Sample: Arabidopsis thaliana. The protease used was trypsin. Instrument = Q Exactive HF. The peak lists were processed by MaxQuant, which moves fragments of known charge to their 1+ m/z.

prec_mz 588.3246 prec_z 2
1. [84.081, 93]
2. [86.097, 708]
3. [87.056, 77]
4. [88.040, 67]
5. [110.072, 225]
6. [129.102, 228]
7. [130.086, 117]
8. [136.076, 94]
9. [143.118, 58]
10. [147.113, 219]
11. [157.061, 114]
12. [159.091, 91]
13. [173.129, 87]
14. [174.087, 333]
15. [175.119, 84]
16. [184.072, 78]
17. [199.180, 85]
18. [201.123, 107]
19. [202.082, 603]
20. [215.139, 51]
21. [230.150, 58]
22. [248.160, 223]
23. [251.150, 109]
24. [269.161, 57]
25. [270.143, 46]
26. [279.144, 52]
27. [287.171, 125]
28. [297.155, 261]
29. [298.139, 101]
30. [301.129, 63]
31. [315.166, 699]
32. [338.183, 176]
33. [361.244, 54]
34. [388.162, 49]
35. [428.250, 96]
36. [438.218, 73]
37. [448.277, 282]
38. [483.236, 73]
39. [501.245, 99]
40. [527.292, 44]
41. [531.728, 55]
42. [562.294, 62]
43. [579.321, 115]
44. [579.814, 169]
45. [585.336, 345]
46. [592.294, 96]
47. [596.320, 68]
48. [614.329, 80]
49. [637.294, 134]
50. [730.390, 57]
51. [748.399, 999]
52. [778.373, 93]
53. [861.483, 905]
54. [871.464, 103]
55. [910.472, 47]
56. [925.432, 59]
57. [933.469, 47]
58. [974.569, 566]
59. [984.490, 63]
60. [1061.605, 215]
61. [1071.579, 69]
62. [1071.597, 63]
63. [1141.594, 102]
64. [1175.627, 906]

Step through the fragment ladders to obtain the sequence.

The precursor, m/z 588.3246 with charge state 2+, has neutral mass 1174.635 Da.

Start at 19.018 (water plus a proton) and follow the y series from the C-terminus:
y1 147.113: +128.095 = K
y2 248.160: +101.047 = T
y3 361.244: +113.084 = L/I
y4 448.277: +87.033 = S
y5 585.336: +137.059 = H
y6 748.399: +163.063 = Y
y7 861.483: +113.084 = L/I
y8 974.569: +113.086 = L/I
y9 1061.605: +87.036 = S
Subtracting the last y ion from MH+: 114.04 = N

b series, reading in from the N-terminus, initial value a proton (1.007):
b2 202.082: +201.075 = possibly N + S
b3 315.166: +113.084 = L/I
b4 428.250: +113.084 = L/I

The peptide that matches is NSLIYHSITK, with a calculated mass of 1174.635 Da. The mass differences alone cannot distinguish L from I.

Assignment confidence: very high
Explained peaks:
| m/z | ion |
|---|---|
| 748.399 | y6 |
| 861.483 | y7 |
| 86.097 | imm. L/I |
| 315.166 | b3 |
| 202.082 | b2 |
| 974.569 | y8 |
| 585.336 | y5 |
| 174.087 | a2 |
| 448.277 | y4 |
| 297.155 | b3-H2O |
| 129.102 | y1-H2O |
| 110.072 | imm. H |
| 248.160 | y2 |
| 147.113 | y1 |
| 1061.605 | y9 |
| 338.183 | int(HSI) |
| 579.814 | precursor-NH3(2+) |
| 287.171 | a3 |
| 130.086 | y1-NH3 |
| 579.321 | precursor-H2O(2+) |
| 201.123 | int(SL) |
| 298.139 | b3-NH3 |
| 501.245 | int(IYHS) |
| 428.250 | b4 |
| 136.076 | imm. Y |
| 84.081 | imm. K-NH3 |
| 173.129 | int(SL-CO) |
| 184.072 | b2-H2O |
| 87.056 | a1 |
| 301.129 | int(YH) |
| 230.150 | y2-H2O |
| 730.390 | y6-H2O |
| 361.244 | y3 |
| 215.139 | int(IT) |
| 388.162 | int(YHS) |
| 910.472 | b8-H2O |